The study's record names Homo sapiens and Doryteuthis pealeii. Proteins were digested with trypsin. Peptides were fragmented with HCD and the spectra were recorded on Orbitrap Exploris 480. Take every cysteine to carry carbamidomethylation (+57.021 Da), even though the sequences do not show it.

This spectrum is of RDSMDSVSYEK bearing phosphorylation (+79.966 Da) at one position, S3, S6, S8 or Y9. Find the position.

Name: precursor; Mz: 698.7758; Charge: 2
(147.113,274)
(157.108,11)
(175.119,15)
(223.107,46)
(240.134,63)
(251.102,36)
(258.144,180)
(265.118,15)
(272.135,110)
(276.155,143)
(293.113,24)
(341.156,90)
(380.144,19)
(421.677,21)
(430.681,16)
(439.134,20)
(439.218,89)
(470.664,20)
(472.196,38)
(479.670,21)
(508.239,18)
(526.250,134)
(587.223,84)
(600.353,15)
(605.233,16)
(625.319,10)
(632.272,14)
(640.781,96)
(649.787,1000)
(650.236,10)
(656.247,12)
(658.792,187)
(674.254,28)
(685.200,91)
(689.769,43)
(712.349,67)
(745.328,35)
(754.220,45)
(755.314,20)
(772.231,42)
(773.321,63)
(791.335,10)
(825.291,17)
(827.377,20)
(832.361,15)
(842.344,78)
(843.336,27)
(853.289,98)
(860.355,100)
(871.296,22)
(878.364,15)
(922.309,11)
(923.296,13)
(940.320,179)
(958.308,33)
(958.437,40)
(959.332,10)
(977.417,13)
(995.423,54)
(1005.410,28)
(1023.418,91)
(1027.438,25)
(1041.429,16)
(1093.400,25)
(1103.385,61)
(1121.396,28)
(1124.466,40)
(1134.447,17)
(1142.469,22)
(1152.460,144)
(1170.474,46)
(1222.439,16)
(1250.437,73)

The peptide is RDS[Phospho]MDSVSYEK, with the modification on S3. When tested against b3 at 439.134, b5 at 685.200 and y6 at 712.349, the placement at S3 holds and the placement at S6 does not. The ion evidence from y4 at 526.250, b5 at 685.200 and y6 at 712.349 matches a modified S3 and not a modification on S8. Modification at S3 explains y3 at 439.218, y4 at 526.250 and b5 at 685.200; modification at Y9 does not.

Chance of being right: 99%
Interpreted peaks:
mz,ion
147.113,y1 +K
276.155,y2 +E
439.218,y3 +Y
526.250,y4 +S
625.319,y5 +V
712.349,y6 +S
827.377,y7 +D
272.135,b2 +RD
439.134,b3 +S[Phospho]
685.200,b5 +MD
772.231,b6 +S
871.296,b7 +V
479.670,b8++ +S
1121.396,b9 +Y
1250.437,b10 +E
258.144,y2-H2O
508.239,y4-H2O
1027.438,y9-H3PO4
1142.469,y10-H3PO4
1222.439,y10-H2O
341.156,b3-H3PO4
472.196,b4-H3PO4
587.223,b5-H3PO4
674.254,b6-H3PO4
754.220,b6-H2O
773.321,b7-H3PO4
853.289,b7-H2O
860.355,b8-H3PO4
940.320,b8-H2O
430.681,b8-H3PO4++
470.664,b8-H2O++
1023.418,b9-H3PO4
1103.385,b9-H2O
1152.460,b10-H3PO4
1093.400,a9
649.787,parent-H3PO4++
689.769,parent-H2O++
223.107,internal-SY-CO
251.102,internal-SY
265.118,internal-YE-CO
293.113,internal-YE
380.144,internal-SYE